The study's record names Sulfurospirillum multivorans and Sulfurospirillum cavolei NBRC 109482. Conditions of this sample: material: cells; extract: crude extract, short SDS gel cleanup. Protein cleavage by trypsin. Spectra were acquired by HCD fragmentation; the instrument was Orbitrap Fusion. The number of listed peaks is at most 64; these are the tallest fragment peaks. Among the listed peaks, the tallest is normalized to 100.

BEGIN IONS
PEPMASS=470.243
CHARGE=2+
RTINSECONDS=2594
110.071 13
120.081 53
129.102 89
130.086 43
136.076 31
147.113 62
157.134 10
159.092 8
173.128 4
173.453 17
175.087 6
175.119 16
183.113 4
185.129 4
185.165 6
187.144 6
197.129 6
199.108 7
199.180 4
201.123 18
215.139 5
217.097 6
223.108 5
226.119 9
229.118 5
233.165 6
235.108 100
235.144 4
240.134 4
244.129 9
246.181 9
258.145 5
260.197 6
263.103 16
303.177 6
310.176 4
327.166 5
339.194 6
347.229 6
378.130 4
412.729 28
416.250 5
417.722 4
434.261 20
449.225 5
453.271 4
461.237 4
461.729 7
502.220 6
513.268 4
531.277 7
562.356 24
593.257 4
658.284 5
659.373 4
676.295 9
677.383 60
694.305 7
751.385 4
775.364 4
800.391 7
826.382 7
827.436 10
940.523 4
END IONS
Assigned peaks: 147.113 = y1, 246.181 = y2, 347.229 = y3, 434.261 = y4, 562.356 = y5, 677.383 = y6, 339.194 = y6^2, 412.729 = y7^2, 263.103 = b2, 378.130 = b3, 593.257 = b5, 694.305 = b6, 129.102 = y1-H2O, 130.086 = y1-NH3, 416.250 = y4-H2O, 659.373 = y6-H2O, 676.295 = b6-H2O, 775.364 = b7-H2O, 235.108 = a2, 461.237 = p-H2O^2, 461.729 = p-NH3^2, 173.128 = TV-CO internal, 183.113 = TV-H2O internal, 201.123 = TV internal, 244.129 = DK internal, 120.081 = immonium F
Top hit: DFDKSTVK
How sure: secure, 99%
Backbone bonds with an ion: 7 of 7
Termini: one end was not made by the enzyme